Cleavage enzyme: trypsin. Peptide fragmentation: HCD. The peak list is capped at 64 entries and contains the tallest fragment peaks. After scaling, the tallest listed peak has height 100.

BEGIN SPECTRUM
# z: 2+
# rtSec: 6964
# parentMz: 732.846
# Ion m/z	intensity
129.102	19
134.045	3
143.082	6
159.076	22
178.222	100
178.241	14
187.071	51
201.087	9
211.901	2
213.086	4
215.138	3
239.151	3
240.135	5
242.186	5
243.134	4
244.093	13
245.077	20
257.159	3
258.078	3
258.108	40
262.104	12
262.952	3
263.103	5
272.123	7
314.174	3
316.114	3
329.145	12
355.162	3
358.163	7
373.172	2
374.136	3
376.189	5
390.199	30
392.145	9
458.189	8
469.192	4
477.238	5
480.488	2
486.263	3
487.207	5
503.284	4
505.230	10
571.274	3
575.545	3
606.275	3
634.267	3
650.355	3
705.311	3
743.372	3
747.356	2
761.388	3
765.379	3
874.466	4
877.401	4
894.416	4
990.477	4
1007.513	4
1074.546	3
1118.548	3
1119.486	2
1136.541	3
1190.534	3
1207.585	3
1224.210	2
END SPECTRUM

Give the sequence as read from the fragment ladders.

Neutral precursor mass: 1463.677 Da, from m/z 732.846 at charge 2+.

y series, C-terminal residue first, counted from water plus a proton (19.018):
y1 134.045: +115.027 = D
y2 262.104: +128.059 = Q
y3 390.199: +128.095 = K
y4 503.284: +113.085 = L/I
y5 650.355: +147.071 = F
y6 765.379: +115.024 = D
y7 894.416: +129.037 = E
y8 1007.513: +113.097 = L/I
y9 1136.541: +129.028 = E
y10 1207.585: +71.044 = A
What is left from the last y ion to MH+: 257.10 = a gap consistent with A + W, or C(+57.02) + P, or E + Q

The b series is read from the N-terminus and starts from a proton (1.007):
b? 187.071: +186.064 = a gap consistent with W, or A + D, or E + G
b? 258.108: +71.037 = A
b? 329.145: +71.037 = A
b? 458.189: +129.044 = E
b? 571.274: +113.085 = L/I

That gives [186.064]AAELEDFLKQD; these steps do not settle the rest. Read L as L or I.

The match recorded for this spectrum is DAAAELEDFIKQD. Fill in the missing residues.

186.064 = DA (calculated 186.064)
The peptide's calculated mass is 1463.678 Da.

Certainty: 99%
Marked peaks:
  134.045 y_1+
  262.104 y_2+
  390.199 y_3+
  503.284 y_4+
  650.355 y_5+
  765.379 y_6+
  894.416 y_7+
  1007.513 y_8+
  1136.541 y_9+
  1207.585 y_10+
  187.071 b_2+
  258.108 b_3+
  329.145 b_4+
  458.189 b_5+
  571.274 b_6+
  244.093 y_2-H2O+
  245.077 y_2-NH3+
  373.172 y_3-NH3+
  486.263 y_4-NH3+
  877.401 y_7-NH3+
  990.477 y_8-NH3+
  1118.548 y_9-H2O+
  159.076 a_2+
  143.082 int AA
  201.087 int AE
  215.138 int EL-CO
  242.186 int IK
  243.134 int EL
  257.159 int KQ
  263.103 int DF
  272.123 int AAE
  314.174 int AEL
  358.163 int LED
  374.136 int EDF-H2O
  376.189 int DFI
  392.145 int EDF
  487.207 int ELED
  505.230 int LEDF